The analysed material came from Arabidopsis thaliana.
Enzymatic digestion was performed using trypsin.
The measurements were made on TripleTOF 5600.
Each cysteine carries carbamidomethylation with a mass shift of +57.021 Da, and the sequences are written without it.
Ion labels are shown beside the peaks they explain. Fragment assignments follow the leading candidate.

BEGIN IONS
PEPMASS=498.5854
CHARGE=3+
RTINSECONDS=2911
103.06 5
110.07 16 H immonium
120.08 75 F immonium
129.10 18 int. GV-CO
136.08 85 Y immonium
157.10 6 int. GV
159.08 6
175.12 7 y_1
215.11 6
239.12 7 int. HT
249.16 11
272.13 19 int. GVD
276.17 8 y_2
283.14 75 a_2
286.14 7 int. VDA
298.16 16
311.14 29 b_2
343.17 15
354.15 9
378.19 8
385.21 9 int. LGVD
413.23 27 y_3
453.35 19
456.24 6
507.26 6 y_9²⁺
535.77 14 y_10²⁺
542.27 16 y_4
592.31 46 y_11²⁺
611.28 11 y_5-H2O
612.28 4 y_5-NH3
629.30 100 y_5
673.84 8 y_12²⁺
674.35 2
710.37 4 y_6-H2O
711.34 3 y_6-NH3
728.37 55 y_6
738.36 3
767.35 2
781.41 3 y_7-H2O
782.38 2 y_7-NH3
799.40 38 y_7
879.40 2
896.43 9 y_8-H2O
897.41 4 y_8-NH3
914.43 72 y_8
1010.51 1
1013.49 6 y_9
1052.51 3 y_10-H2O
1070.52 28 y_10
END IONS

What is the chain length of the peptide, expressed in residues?
A total of 13 residues.

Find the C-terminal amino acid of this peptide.
Arginine, symbol R.

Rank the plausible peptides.
FYLGVDAVSEHTR (very high, 99%)

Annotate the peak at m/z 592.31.
The signal at m/z 592.31 is annotated y_11²⁺: the last 11 residues (LGVDAVSEHTR), charge 2+.

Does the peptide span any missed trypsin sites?
Missed sites: 0.

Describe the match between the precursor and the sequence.
By calculation the m/z is 498.5843, which means an error of +2.2 ppm.

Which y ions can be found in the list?
y1, y2, y3, y4, y5, y6, y7, y8, y9, y10, y11 and y12.